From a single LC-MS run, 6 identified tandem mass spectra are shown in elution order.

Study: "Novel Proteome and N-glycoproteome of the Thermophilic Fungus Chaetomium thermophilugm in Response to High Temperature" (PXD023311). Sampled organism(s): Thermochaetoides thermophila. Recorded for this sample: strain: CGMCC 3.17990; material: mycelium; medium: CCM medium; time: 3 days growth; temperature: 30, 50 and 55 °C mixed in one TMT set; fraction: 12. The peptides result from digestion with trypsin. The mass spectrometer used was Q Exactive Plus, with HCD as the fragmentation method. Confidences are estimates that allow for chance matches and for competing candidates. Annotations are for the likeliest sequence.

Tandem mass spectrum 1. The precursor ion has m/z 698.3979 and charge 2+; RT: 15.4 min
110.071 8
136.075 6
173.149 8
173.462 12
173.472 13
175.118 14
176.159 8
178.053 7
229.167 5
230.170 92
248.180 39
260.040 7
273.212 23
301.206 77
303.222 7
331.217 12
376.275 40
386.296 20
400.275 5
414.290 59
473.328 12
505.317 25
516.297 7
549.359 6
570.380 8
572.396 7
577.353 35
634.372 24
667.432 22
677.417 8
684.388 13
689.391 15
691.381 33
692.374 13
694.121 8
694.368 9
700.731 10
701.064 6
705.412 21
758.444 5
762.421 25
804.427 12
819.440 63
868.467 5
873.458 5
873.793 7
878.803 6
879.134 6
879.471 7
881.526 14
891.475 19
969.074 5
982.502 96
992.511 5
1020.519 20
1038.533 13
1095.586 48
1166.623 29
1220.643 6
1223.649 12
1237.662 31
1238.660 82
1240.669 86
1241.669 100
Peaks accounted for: y1 at 376.275; y2 at 505.317; y4 at 691.381; y6 at 819.440; y7 at 982.502; y8 at 1095.586; b1 at 301.206; b2 at 414.290; b3 at 577.353; b4 at 634.372; b5 at 705.412; b7 at 891.475; b8 at 1020.519; b7-H2O at 873.458; a1 at 273.212; a2 at 386.296; a3 at 549.359; a5 at 677.417; precursor-H2O^2 at 689.391; imm Y at 136.075; whole tag at 230.170
Match: (+229.16)-AIYGAGEEK(+229.16) (99%)
PTMs: a TMT 6/10/11-plex tag on the N-terminus and a TMT 6/10/11-plex tag on K9
Backbone bonds with an ion: 7 of 8
Protein's organism: Chaetomium thermophilum

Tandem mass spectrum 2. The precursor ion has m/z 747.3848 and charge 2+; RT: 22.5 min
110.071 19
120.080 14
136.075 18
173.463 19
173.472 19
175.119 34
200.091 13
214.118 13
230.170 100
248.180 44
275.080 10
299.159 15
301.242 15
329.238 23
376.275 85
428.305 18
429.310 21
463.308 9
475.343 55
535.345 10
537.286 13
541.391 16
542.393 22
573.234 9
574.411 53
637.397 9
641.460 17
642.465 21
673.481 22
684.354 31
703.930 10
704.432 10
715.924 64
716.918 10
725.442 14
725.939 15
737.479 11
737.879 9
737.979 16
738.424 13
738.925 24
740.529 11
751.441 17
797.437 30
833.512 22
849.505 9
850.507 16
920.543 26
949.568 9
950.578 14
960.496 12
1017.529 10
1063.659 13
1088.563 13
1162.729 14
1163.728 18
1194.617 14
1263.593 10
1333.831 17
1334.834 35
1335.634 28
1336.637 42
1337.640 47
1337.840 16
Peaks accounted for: y1 at 175.119; b3 at 537.286; b4 at 684.354; b5 at 797.437; b6 at 960.496; b7 at 1017.529; b8 at 1088.563; precursor-H2O^2 at 737.879; imm F at 120.080; imm Y at 136.075; whole tag at 230.170
Match: (+229.16)-GSYFIYGATER selected as M+1 (85%) / none of these (15%)
PTMs: a TMT 6/10/11-plex tag on the N-terminus
Backbone bonds with an ion: 7 of 10
Protein's organism: Chaetomium thermophilum

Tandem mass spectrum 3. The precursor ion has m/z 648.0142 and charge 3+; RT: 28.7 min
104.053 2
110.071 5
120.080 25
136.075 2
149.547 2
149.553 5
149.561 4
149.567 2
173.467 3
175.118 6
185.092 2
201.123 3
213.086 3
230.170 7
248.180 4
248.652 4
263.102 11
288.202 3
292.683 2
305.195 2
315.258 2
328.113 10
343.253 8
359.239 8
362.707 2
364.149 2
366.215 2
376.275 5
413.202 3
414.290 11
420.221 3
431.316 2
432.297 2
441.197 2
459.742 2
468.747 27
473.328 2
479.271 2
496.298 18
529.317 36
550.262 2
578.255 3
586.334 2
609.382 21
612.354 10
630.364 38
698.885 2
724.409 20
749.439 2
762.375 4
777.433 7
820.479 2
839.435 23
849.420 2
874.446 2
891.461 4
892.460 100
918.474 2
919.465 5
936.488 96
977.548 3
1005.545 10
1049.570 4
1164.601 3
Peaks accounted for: y1 at 175.118; y2 at 288.202; y3 at 359.239; y4 at 496.298; y4^2 at 248.652; y5 at 609.382; y5^2 at 305.195; y6 at 724.409; y6^2 at 362.707; y7 at 839.435; y7^2 at 420.221; y8 at 936.488; y8^2 at 468.747; y9 at 1049.570; y10 at 1164.601; b1 at 343.253; b2 at 414.290; b3 at 529.317; b4 at 630.364; b5 at 777.433; b6 at 892.460; b7 at 1005.545; y4-NH3 at 479.271; y8-H2O at 918.474; y8-NH3 at 919.465; y8-H2O^2 at 459.742; b4-H2O at 612.354; b6-H2O at 874.446; a1 at 315.258; a5 at 749.439; a7 at 977.548; internal PD-CO at 185.092; internal PD at 213.086; internal FD at 263.102; internal PDD at 328.113; internal N(+0.98)TF at 364.149; internal DIPD at 441.197; internal PDDIH at 578.255; imm H at 110.071; imm F at 120.080; whole tag at 230.170
Match: (+229.16)-LAN(+0.98)TFDIPDDIHALR selected as M+1 (90%)
PTMs: a TMT 6/10/11-plex tag on the N-terminus and deamidation on N3
Backbone bonds with an ion: 14 of 14
Protein's organism: Chaetomium thermophilum

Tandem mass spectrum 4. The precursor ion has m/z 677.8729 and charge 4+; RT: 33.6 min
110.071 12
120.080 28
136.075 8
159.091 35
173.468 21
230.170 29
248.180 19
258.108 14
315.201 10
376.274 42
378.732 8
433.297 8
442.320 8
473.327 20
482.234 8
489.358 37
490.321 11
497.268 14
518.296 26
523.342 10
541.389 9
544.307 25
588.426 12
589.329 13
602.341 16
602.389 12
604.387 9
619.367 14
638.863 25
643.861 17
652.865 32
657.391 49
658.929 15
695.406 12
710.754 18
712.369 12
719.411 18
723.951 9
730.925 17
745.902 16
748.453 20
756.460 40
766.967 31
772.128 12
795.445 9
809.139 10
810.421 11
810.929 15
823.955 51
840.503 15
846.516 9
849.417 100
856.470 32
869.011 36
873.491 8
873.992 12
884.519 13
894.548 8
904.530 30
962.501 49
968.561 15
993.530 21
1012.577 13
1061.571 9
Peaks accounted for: y1 at 376.274; y2 at 489.358; y3 at 604.387; y4 at 719.411; y5 at 856.470; y6 at 993.530; y6^2 at 497.268; y8^2 at 589.329; y9^2 at 638.863; y10^2 at 695.406; y11^2 at 730.925; y12^2 at 795.445; y13^2 at 823.955; y14^2 at 873.491; b2 at 490.321; b3 at 619.367; b5 at 849.417; b6 at 962.501; b7 at 1061.571; internal GEA at 258.108; imm H at 110.071; imm F at 120.080; whole tag at 230.170; y14^2 M+1 at 873.992
Match: (+229.16)-FIEN(+0.98)DIVGEALVALHHDDLK(+229.16) selected as M+1 (90%)
PTMs: a TMT 6/10/11-plex tag on the N-terminus, deamidation on N4 and a TMT 6/10/11-plex tag on K20
Backbone bonds with an ion: 16 of 19
Protein's organism: Chaetomium thermophilum

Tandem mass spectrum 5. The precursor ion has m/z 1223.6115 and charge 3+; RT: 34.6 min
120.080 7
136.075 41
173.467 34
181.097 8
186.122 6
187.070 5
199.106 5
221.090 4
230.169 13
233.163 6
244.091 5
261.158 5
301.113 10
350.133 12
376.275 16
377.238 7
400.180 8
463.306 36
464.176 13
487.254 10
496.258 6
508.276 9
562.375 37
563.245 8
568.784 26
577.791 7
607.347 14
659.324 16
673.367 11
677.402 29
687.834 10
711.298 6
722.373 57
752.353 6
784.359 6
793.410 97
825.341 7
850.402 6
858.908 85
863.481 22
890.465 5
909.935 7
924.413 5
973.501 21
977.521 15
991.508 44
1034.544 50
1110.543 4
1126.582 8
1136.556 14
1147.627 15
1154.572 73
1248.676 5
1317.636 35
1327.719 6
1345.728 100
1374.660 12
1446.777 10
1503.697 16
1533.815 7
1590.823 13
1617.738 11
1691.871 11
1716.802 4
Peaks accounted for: y1 at 376.275; y2 at 463.306; y3 at 562.375; y4 at 677.402; y5 at 863.481; y6 at 977.521; y7 at 1034.544; y8 at 1147.627; y9 at 1248.676; y10 at 1345.728; y10^2 at 673.367; y11 at 1446.777; y12 at 1533.815; y13 at 1590.823; y14 at 1691.871; b1 at 377.238; b2 at 508.276; b3 at 607.347; b4 at 722.373; b5 at 793.410; b6 at 890.465; b7 at 991.508; b8 at 1154.572; b9 at 1317.636; b10 at 1374.660; b11 at 1503.697; b12 at 1617.738; b13 at 1716.802; y10-H2O at 1327.719; b7-H2O at 973.501; b8-H2O at 1136.556; a8 at 1126.582; internal PT-H2O at 181.097; internal DA at 187.070; internal PT at 199.106; internal YG at 221.090; internal FI-CO at 233.163; internal EN at 244.091; internal FI at 261.158; internal GEN at 301.113; internal YGE at 350.133; internal GENV at 400.180; internal YGEN at 464.176; internal PTYYGE at 711.298; imm F at 120.080; imm Y at 136.075; whole tag at 230.169
Match: (+229.16)-FMVDAPTYYGENVFITGSTPTLGNWDVSK(+229.16) selected as M+1 (99%)
PTMs: a TMT 6/10/11-plex tag on the N-terminus and a TMT 6/10/11-plex tag on K29
Backbone bonds with an ion: 27 of 28
Protein's organism: Chaetomium thermophilum

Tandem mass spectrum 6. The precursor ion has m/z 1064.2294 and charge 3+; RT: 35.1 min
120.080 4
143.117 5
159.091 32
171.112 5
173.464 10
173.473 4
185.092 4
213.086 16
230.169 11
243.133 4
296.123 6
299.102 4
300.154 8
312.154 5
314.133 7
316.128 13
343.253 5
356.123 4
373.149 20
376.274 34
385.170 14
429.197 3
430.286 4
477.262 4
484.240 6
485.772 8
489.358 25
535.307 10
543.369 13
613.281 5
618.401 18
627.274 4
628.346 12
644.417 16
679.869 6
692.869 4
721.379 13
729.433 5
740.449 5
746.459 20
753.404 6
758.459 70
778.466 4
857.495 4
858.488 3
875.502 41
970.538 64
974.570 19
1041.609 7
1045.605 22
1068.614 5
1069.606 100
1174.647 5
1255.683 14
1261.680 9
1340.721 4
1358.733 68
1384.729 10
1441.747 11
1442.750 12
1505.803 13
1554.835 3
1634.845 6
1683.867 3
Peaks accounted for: y1 at 376.274; y2 at 489.358; y3 at 618.401; y4 at 746.459; y5 at 875.502; y6 at 974.570; y7 at 1045.605; y8 at 1174.647; y9 at 1261.680; y10 at 1358.733; y10^2 at 679.869; y11 at 1505.803; y11^2 at 753.404; y12 at 1634.845; b1 at 343.253; b2 at 430.286; b3 at 543.369; b4 at 644.417; b5 at 758.459; b7 at 970.538; b8 at 1069.606; b9 at 1255.683; b10 at 1384.729; b11 at 1441.747; b12 at 1554.835; b13 at 1683.867; y4-NH3 at 729.433; y5-H2O at 857.495; y10-H2O at 1340.721; b5-H2O at 740.449; a8 at 1041.609; internal GI-CO at 143.117; internal GI at 171.112; internal PS at 185.092; internal PD at 213.086; internal IE at 243.133; internal PSE-H2O at 296.123; internal EGI at 300.154; internal PDV at 312.154; internal PSE at 314.133; internal WE at 316.128; internal WEG at 373.149; internal PSEA at 385.170; internal EGIE at 429.197; internal PSEAV at 484.240; internal PSEAVE at 613.281; internal PDVWE at 627.274; imm F at 120.080; imm W at 159.091; whole tag at 230.169; b11 M+1 at 1442.750
Match: (+229.16)-LSITNPDVWEGIEFPSEAVEQELK(+229.16) selected as M+2 (99%)
PTMs: a TMT 6/10/11-plex tag on the N-terminus and a TMT 6/10/11-plex tag on K24
Backbone bonds with an ion: 22 of 23
Protein's organism: Chaetomium thermophilum